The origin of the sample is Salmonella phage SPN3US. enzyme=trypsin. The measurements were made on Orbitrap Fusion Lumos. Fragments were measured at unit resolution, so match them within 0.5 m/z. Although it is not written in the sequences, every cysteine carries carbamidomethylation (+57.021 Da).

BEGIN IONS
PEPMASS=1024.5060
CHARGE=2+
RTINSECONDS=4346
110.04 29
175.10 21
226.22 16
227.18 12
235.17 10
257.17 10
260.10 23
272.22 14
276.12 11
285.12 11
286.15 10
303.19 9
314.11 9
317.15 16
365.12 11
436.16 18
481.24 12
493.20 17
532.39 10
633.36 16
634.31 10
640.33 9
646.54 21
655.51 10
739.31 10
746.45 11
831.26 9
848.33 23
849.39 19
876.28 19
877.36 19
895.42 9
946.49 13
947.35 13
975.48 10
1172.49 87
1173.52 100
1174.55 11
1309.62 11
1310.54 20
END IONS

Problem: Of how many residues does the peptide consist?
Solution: It has 18 residues.

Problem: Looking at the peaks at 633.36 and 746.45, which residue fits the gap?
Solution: Measured gap 113.09 versus residue mass 113.08: a match to leucine or isoleucine (L/I).

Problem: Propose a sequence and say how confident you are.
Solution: VCGFQFHPESILTTQGAR
ID confidence: very strong, 99%

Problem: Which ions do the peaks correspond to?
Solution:
imm(H): 110.04
y1: 175.10
b2: 260.10
y3-H2O: 285.12
y3: 303.19
b3: 317.15
a4: 436.16
y5: 532.39
y6: 633.36
y12++: 655.51
b6: 739.31
y7: 746.45
a7: 848.33
b7: 876.28
y16++: 895.42
y9: 946.49
y11: 1172.49
y12: 1309.62

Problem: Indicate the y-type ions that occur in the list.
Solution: y1, y3, y5, y6, y7, y9, y11, y12 and y16.

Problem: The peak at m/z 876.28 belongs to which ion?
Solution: What appears at m/z 876.28 is b7, namely the first 7 residues (VCGFQFH), charge 1+.

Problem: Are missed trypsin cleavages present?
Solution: Count: 0.

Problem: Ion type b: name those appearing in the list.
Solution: b2, b3, b6 and b7.